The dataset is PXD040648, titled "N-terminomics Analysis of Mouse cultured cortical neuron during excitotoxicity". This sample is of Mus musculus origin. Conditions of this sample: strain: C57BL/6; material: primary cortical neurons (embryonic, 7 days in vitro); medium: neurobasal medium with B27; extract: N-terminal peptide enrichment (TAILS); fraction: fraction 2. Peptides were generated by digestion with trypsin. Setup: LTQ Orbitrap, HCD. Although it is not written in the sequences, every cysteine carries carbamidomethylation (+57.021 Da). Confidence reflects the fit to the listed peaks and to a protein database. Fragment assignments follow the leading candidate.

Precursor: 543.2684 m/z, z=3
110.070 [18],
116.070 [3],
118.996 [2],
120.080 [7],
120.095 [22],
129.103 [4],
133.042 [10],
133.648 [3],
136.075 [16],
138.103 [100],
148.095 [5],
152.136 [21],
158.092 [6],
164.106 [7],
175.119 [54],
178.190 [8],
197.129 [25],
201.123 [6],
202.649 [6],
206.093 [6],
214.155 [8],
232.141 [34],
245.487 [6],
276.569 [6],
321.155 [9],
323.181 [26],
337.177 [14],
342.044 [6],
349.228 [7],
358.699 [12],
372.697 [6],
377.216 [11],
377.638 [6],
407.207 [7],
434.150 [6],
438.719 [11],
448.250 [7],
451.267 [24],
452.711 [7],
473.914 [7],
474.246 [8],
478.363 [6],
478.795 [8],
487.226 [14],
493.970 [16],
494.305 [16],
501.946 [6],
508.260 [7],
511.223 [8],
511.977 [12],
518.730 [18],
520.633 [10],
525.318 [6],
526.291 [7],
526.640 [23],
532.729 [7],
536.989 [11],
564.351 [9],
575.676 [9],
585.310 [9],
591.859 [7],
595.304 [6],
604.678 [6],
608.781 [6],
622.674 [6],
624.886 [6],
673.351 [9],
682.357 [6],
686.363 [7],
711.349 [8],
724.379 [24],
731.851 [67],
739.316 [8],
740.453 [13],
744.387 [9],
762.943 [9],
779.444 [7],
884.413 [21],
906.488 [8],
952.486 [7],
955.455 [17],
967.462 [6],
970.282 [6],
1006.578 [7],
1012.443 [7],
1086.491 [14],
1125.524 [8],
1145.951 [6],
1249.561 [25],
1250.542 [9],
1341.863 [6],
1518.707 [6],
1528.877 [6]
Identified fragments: 175.12 -> y1 +R, 451.27 -> y3 +LY, 564.35 -> y4 +L, 724.38 -> y5 +C, 884.41 -> y6 +C, 955.46 -> y7 +A, 1086.49 -> y8 +M, 1249.56 -> y9 +Y, 731.85 -> y11^2 +GK(me2), 673.35 -> b5, 337.18 -> b5^2, 744.39 -> b6 +A, 372.70 -> b6^2, 452.71 -> b7^2 +C, 532.73 -> b8^2 +C, 158.09 -> y1-NH3, 321.16 -> y2-NH3, 138.10 -> a1, 214.16 -> internal GK(me2), 377.22 -> internal GK(me2)Y, 434.15 -> internal CCL, 508.26 -> internal GK(me2)YM, 110.07 -> immonium H, 133.04 -> immonium C(cam), 136.08 -> immonium Y
Putative IDs: {"(me2)-HGK(me2)YMACCLLYR": "strong, 90%"}
Formula: C72H114N20O17S3; Precursor error: +0.0 ppm; Explained intensity: 44%; Backbone bonds with an ion: 9 of 11